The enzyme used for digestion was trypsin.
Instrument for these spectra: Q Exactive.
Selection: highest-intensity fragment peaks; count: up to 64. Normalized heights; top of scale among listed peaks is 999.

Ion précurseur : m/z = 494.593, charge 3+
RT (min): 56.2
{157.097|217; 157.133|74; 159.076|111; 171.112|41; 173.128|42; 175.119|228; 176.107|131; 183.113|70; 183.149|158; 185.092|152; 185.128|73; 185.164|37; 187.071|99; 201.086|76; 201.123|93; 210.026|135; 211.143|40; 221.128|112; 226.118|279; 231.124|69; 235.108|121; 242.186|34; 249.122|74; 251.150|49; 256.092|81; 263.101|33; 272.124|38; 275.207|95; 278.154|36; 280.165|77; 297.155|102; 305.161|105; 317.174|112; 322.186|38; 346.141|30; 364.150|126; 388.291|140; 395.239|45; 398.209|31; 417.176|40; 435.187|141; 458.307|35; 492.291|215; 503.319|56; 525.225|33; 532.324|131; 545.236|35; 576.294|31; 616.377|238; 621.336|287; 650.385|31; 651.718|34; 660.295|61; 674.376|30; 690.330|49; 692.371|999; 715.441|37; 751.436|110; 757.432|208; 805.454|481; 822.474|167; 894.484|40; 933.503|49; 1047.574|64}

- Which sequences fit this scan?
  ADFTPQATFDIKK
Confidence in the match: 99%

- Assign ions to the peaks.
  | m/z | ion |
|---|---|
| 275.207 | y2+ |
| 388.291 | y3+ |
| 503.319 | y4+ |
| 650.385 | y5+ |
| 751.436 | y6+ |
| 822.474 | y7+ |
| 1047.574 | y9+ |
| 187.071 | b2+ |
| 435.187 | b4+ |
| 660.295 | b6+ |
| 805.454 | y7-NH3+ |
| 933.503 | y8-NH3+ |
| 417.176 | b4-H2O+ |
| 159.076 | a2+ |
| 297.155 | internal-PQA |
| 346.141 | internal-DFT-H2O |
| 364.150 | internal-DFT |

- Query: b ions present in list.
  b2, b4 and b6.

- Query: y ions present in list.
  y2, y3, y4, y5, y6, y7 and y9.

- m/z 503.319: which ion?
  The ion observed at m/z 503.319 is y4+. It represents the last 4 residues (DIKK), charge 1+.